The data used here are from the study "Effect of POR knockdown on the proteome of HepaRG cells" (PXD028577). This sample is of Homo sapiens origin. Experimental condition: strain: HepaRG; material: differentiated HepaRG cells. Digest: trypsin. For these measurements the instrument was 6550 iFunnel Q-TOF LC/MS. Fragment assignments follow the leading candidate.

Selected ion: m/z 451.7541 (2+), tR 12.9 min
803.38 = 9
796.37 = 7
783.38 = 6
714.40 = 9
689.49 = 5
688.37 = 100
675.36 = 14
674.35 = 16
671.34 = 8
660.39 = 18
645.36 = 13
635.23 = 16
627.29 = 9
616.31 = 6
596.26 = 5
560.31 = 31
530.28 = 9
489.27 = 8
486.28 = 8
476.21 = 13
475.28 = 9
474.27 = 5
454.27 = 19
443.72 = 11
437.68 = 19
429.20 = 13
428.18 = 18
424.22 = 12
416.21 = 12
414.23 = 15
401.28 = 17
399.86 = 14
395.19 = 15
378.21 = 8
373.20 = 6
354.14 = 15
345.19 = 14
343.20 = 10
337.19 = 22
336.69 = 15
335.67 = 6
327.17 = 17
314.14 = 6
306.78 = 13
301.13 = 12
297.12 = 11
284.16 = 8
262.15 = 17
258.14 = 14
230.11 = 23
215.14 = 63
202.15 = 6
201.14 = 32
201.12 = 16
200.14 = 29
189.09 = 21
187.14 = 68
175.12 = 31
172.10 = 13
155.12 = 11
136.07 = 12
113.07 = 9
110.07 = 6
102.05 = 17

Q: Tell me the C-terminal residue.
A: The residue is arginine (R).

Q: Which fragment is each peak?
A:
y1 +R: 175.12
y2 +S: 262.15
y4 +NL: 489.27
y5 +A: 560.31
y6 +Q: 688.37
b2 +TI: 215.14
b3 +Q: 343.20
b4 +A: 414.23
y6-NH3: 671.34
a2: 187.14
internal QAN: 314.14

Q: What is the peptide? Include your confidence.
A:
#1 TIQANLSR: near certain, 99%

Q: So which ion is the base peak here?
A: m/z 688.37 is due to y6, that is, the last 6 residues (QANLSR), charge 1+.

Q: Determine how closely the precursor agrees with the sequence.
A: Taking 451.7563 as the calculated m/z, the error equals -5.0 ppm.

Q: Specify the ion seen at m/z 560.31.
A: Assignment for m/z 560.31: y5, i.e. the last 5 residues (ANLSR), charge 1+.

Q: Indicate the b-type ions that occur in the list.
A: b2, b3 and b4.